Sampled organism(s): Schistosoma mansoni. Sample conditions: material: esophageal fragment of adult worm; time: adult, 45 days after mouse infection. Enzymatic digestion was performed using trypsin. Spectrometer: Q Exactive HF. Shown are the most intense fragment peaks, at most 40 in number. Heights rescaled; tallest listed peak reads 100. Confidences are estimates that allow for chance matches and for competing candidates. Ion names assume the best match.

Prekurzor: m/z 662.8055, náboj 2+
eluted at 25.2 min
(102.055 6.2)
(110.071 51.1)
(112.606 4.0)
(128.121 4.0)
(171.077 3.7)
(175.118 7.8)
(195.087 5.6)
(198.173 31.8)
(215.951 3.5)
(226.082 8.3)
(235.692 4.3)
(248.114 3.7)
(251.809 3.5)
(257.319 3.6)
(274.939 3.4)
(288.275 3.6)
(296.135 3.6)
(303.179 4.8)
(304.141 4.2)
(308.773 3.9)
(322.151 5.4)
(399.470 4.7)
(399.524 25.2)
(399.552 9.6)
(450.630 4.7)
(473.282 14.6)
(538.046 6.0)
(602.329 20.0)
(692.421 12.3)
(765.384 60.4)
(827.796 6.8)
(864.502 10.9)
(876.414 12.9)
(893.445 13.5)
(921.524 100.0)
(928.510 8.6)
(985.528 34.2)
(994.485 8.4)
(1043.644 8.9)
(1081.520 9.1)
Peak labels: 175.12 is y1 +R | 303.18 is y2 +Q | 473.28 is y4 +AV | 602.33 is y5 +E | 765.38 is y6 +Y | 893.45 is y7 +Q | 994.49 is y8 +T | 1081.52 is y9 +S | 876.41 is y7-NH3 | 226.08 is b2-H2O | 102.06 is a1
Ranking:
1) ENSTQYEAVQR | very likely
PTMs: none
Molecular formula: C54H85N17O22
Precursor mass error: -6.8 ppm
Matched intensity: 31%
Backbone bonds with an ion: 8 of 10
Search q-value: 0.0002
Taxon: Schistosoma mansoni